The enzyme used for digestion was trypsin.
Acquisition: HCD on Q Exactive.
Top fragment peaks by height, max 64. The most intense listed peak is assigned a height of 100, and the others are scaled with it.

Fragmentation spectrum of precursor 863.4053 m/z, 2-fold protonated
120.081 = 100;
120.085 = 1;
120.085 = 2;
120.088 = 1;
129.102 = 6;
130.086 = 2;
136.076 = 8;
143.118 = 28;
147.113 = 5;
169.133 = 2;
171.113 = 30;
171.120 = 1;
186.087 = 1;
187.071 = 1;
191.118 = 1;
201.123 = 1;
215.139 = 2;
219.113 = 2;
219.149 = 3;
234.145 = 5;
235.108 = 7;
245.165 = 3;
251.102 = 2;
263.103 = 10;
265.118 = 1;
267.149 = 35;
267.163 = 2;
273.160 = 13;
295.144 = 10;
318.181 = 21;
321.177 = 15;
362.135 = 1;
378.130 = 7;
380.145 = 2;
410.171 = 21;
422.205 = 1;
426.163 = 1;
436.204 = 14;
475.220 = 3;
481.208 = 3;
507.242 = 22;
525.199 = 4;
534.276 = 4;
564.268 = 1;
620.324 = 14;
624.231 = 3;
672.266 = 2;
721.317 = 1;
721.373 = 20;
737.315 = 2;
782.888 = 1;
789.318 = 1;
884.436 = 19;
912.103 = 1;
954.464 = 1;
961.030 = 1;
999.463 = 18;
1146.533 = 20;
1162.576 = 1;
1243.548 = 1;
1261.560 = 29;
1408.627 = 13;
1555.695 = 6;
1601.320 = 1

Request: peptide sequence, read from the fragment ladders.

The precursor ion at m/z 863.4053 carries charge 2+, so its neutral mass is 1724.796 Da.

The y ladder begins at 19.018 (water plus a proton) and is read from the C-terminus:
y1 147.113: +128.095 = K
y2 234.145: +87.032 = S
y3 321.177: +87.032 = S
y4 436.204: +115.027 = D
y5 507.242: +71.038 = A
y6 620.324: +113.082 = L/I
y7 721.373: +101.049 = T
y8 884.436: +163.063 = Y
y9 999.463: +115.027 = D
y10 1146.533: +147.070 = F
y11 1261.560: +115.027 = D
y12 1408.627: +147.067 = F
y13 1555.695: +147.068 = F
MH+ minus the last y ion: 170.11 = possibly A + V, or G + L/I

b-ion series, N-terminus onward, starting at 1.007 (a proton):
b2 171.113: +170.106 = possibly A + V, or G + L/I
b3 318.181: +147.068 = F

Partial sequence: [170.106]FFDFDYTLADSSK. I and L are not distinguished.

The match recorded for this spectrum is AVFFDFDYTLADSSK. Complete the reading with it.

- AV: calculated 170.106, observed 170.106
Total: 1724.793 Da calculated, 1724.796 Da from the precursor.

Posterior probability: 99%
Identified fragments:
147.113  y1
234.145  y2
321.177  y3
436.204  y4
507.242  y5
620.324  y6
721.373  y7
884.436  y8
999.463  y9
1146.533  y10
1261.560  y11
1408.627  y12
1555.695  y13
171.113  b2
318.181  b3
129.102  y1-18
130.086  y1-17
1243.548  y11-18
143.118  a2
187.071  AD internal
215.139  TL internal
235.108  FD-28 internal
263.103  FD internal
265.118  YT internal
267.149  FF-28 internal
295.144  FF internal
362.135  DYT-18 internal
378.130  DFD internal
380.145  DYT internal
410.171  FFD internal
426.163  FDY internal
525.199  FDFD internal
120.081  immonium F
136.076  immonium Y